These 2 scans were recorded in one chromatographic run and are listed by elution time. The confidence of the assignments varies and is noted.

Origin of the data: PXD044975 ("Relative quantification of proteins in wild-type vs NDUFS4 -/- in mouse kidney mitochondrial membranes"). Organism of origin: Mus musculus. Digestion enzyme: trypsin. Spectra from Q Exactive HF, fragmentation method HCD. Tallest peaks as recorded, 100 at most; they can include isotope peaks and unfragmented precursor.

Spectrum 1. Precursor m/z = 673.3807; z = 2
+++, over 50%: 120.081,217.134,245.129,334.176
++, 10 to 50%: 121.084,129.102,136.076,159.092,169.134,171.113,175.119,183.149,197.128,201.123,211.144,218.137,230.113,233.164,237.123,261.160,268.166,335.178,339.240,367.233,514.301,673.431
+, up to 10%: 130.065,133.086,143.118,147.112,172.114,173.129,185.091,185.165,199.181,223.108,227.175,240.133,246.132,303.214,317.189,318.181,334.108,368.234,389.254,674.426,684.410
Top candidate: no reliable match

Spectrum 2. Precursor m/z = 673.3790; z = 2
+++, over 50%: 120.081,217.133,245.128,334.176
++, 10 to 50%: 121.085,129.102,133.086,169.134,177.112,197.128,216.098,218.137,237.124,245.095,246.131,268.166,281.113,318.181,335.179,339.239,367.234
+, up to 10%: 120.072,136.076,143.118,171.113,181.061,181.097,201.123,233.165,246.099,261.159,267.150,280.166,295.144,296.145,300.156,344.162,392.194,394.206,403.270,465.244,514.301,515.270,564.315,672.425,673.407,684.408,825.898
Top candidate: none found